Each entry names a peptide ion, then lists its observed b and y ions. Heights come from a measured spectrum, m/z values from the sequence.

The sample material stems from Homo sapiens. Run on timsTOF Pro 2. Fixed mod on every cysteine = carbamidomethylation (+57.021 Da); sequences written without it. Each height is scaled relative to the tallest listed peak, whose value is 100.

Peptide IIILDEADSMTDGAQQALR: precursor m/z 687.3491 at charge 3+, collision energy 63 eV
(175.119 31.6) <y(1)>
(227.175 81.4) <b(2)>
(288.203 38.3) <y(2)>
(340.259 36.8) <b(3)>
(359.240 24.1) <y(3)>
(487.299 20.6) <y(4)>
(568.370 22.5) <b(5)>
(615.357 21.3) <y(5)>
(682.317 20.2) <y(13)²⁺>
(686.394 19.4) <y(6)>
(697.413 30.0) <b(6)>
(743.416 100.0) <y(7)>
(858.443 22.5) <y(8)>
(883.477 10.3) <b(8)>
(959.490 60.1) <y(9)>
(970.509 20.6) <b(9)>
(1090.531 21.3) <y(10)>
(1177.563 3.6) <y(11)>
(1202.597 21.3) <b(11)>
(1292.590 10.3) <y(12)>
(1607.697 4.0) <y(15)>

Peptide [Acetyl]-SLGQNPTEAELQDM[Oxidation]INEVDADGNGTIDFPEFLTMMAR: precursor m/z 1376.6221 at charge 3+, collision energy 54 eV
(175.119 90.3) <y(1)>
(377.197 47.6) <y(3)>
(508.237 48.5) <y(4)>
(548.270 52.4) <y(9)²⁺>
(609.285 70.8) <y(5)>
(722.369 58.3) <y(6)>
(869.400 59.2) <b(8)>
(869.437 57.3) <y(7)>
(998.480 44.7) <y(8)>
(1095.533 80.6) <y(9)>
(1182.564 47.6) <b(11)>
(1242.601 100.0) <y(10)>
(1310.622 55.3) <b(12)>
(1357.628 50.5) <y(11)>
(1470.712 54.3) <y(12)>
(1571.760 24.3) <y(13)>
(1594.715 22.3) <y(28)²⁺>
(1628.781 39.8) <y(14)>
(1793.805 21.4) <y(32)²⁺>
(1799.812 19.4) <b(16)>

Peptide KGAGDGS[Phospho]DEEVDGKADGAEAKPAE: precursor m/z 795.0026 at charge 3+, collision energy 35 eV
(148.060 100.0) <y(1)>
(186.124 59.8) <b(2)>
(314.182 48.8) <b(4)>
(316.150 66.1) <y(3)>
(429.209 73.2) <b(5)>
(444.209 22.0) <y(9)²⁺>
(444.245 30.7) <y(4)>
(486.231 35.4) <b(6)>
(515.282 53.5) <y(5)>
(572.286 52.7) <y(12)²⁺>
(644.325 21.3) <y(6)>
(653.229 33.1) <b(7)>
(713.280 66.9) <b(14)²⁺>
(715.362 45.7) <y(7)>
(768.256 14.2) <b(8)>
(772.384 40.1) <y(8)>
(806.312 40.1) <b(16)²⁺>
(808.376 48.8) <y(16)²⁺>
(887.411 56.7) <y(9)>
(897.299 41.7) <b(9)>
(934.863 41.7) <b(19)²⁺>
(958.448 58.2) <y(10)>
(970.381 40.1) <b(20)²⁺>
(1026.341 18.1) <b(10)>
(1034.429 53.5) <b(21)²⁺>
(1035.413 26.0) <y(20)²⁺>
(1118.474 16.5) <b(23)²⁺>
(1125.410 7.9) <b(11)>
(1143.564 46.4) <y(12)>
(1240.437 16.5) <b(12)>
(1258.591 37.8) <y(13)>
(1297.458 33.8) <b(13)>
(1496.590 33.1) <b(15)>
(1939.755 8.7) <b(20)>

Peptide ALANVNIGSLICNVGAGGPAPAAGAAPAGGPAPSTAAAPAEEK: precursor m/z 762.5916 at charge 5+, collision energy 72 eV
(185.128 31.4) <b(2)>
(256.166 23.9) <b(3)>
(276.155 23.9) <y(2)>
(358.185 20.4) <y(7)²⁺>
(370.208 35.7) <b(4)>
(405.198 26.4) <y(3)>
(444.227 23.2) <y(9)²⁺>
(469.277 36.8) <b(5)>
(476.235 55.0) <y(4)>
(536.269 3.6) <y(11)²⁺>
(573.288 100.0) <y(5)>
(583.320 33.9) <b(6)>
(620.314 30.3) <y(13)²⁺>
(644.325 98.2) <y(6)>
(677.336 11.8) <y(15)²⁺>
(696.404 28.2) <b(7)>
(715.362 53.2) <y(7)>
(753.425 19.6) <b(8)>
(761.381 22.1) <y(17)²⁺>
(786.399 21.4) <y(8)>
(832.418 16.8) <y(19)²⁺>
(840.457 14.6) <b(9)>
(860.929 20.0) <y(20)²⁺>
(887.447 26.8) <y(9)>
(953.541 12.1) <b(10)>
(974.479 39.6) <y(10)>
(1066.625 22.1) <b(11)>
(1071.532 48.9) <y(11)>
(1142.569 13.2) <y(12)>
(1226.656 16.1) <b(12)>
(1239.622 25.0) <y(13)>
(1296.643 9.6) <y(14)>
(1424.702 8.2) <y(16)>
(1439.767 16.1) <b(14)>
(1521.754 8.9) <y(17)>

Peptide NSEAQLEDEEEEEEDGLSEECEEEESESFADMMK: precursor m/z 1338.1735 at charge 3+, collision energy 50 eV
(147.113 69.0) <y(1)>
(402.162 26.2) <b(4)>
(524.221 100.0) <y(4)>
(530.221 65.5) <b(5)>
(643.305 59.5) <b(6)>
(742.326 58.3) <y(6)>
(772.347 52.4) <b(7)>
(829.358 64.3) <y(7)>
(958.401 77.4) <y(8)>
(1045.433 52.4) <y(9)>
(1145.459 48.8) <b(10)>
(1174.475 40.5) <y(10)>
(1176.445 64.3) <y(20)²⁺>
(1303.518 46.4) <y(11)>
(1432.561 54.8) <y(12)>
(1434.531 39.3) <y(24)²⁺>
(1621.087 10.7) <y(27)²⁺>
(1721.634 10.7) <y(14)>

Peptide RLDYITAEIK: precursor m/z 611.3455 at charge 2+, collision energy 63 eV
(260.197 4.9) <y(2)>
(270.192 11.5) <b(2)>
(385.219 100.0) <b(3)>
(389.239 3.3) <y(3)>
(548.283 42.5) <b(4)>
(561.324 4.9) <y(5)>
(661.367 8.3) <b(5)>
(674.408 4.3) <y(6)>
(762.414 21.5) <b(6)>
(833.452 31.2) <b(7)>
(952.499 3.0) <y(8)>
(962.494 19.3) <b(8)>
(1065.583 3.3) <y(9)>
(1075.578 4.7) <b(9)>

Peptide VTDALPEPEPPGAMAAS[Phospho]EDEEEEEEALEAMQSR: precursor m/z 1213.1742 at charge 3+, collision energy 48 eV
(175.119 78.9) <y(1)>
(201.123 65.9) <b(2)>
(316.150 100.0) <b(3)>
(387.187 44.7) <b(4)>
(390.210 48.8) <y(3)>
(500.271 46.3) <b(5)>
(521.250 62.6) <y(4)>
(592.287 63.4) <y(5)>
(597.324 57.7) <b(6)>
(721.330 82.9) <y(6)>
(726.367 33.3) <b(7)>
(834.414 65.9) <y(7)>
(905.451 42.3) <y(8)>
(952.462 35.0) <b(9)>
(1034.494 53.7) <y(9)>
(1049.515 40.6) <b(10)>
(1163.536 61.0) <y(10)>
(1246.477 32.5) <y(22)²⁺>
(1274.626 19.5) <b(13)>
(1292.579 49.6) <y(11)>
(1343.530 33.3) <y(24)²⁺>
(1421.621 33.3) <y(12)>
(1550.664 9.8) <y(13)>
(1661.686 7.3) <y(30)²⁺>
(1679.707 36.6) <y(14)>
(1794.733 30.1) <y(15)>

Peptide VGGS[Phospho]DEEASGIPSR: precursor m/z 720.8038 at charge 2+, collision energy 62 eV
(262.151 22.7) <y(2)>
(359.204 64.9) <y(3)>
(472.288 24.2) <y(4)>
(496.144 25.4) <b(5)>
(529.309 40.8) <y(5)>
(616.341 100.0) <y(6)>
(687.378 69.8) <y(7)>
(754.229 10.3) <b(7)>
(816.421 48.6) <y(8)>
(825.266 13.0) <b(8)>
(945.464 18.1) <y(9)>
(969.320 20.2) <b(10)>
(1060.491 19.0) <y(10)>
(1341.532 13.9) <y(13)>

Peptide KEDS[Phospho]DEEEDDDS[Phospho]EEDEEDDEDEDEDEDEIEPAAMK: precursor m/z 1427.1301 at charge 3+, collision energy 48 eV
(147.113 68.5) <y(1)>
(258.145 9.1) <b(2)>
(278.153 11.9) <y(2)>
(349.190 23.2) <y(3)>
(373.172 13.2) <b(3)>
(420.228 12.3) <y(4)>
(517.280 100.0) <y(5)>
(540.170 1.6) <b(4)>
(646.323 48.7) <y(6)>
(655.197 9.3) <b(5)>
(759.407 30.7) <y(7)>
(784.240 10.5) <b(6)>
(888.450 17.8) <y(8)>
(913.282 15.3) <b(7)>
(1003.477 21.6) <y(9)>
(1028.783 15.0) <b(16)²⁺>
(1042.325 22.1) <b(8)>
(1093.304 2.5) <b(17)²⁺>
(1132.519 7.0) <y(10)>
(1157.352 21.0) <b(9)>
(1208.331 14.6) <b(19)²⁺>
(1247.546 16.2) <y(11)>
(1272.379 13.5) <b(10)>
(1376.589 14.6) <y(12)>
(1387.406 18.9) <b(11)>
(1394.887 8.2) <b(22)²⁺>
(1446.992 12.7) <y(24)²⁺>
(1452.401 3.9) <b(23)²⁺>
(1491.616 32.4) <y(13)>
(1516.922 10.5) <b(24)²⁺>
(1562.019 12.8) <y(26)²⁺>
(1574.436 7.0) <b(25)²⁺>
(1619.533 6.4) <y(27)²⁺>
(1620.658 10.0) <y(14)>
(1638.957 10.7) <b(26)²⁺>
(1683.447 1.6) <b(13)>
(1684.054 9.4) <y(28)²⁺>
(1696.470 7.5) <b(27)²⁺>
(1735.685 12.5) <y(15)>
(1748.575 11.8) <y(29)²⁺>
(1812.489 4.5) <b(14)>
(1817.534 3.6) <b(29)²⁺>
(1864.728 9.8) <y(16)>
(1882.055 3.7) <b(30)²⁺>
(1927.516 8.9) <b(15)>
(1930.581 1.8) <b(31)²⁺>
(1966.100 3.6) <b(32)²⁺>
(1979.755 8.0) <y(17)>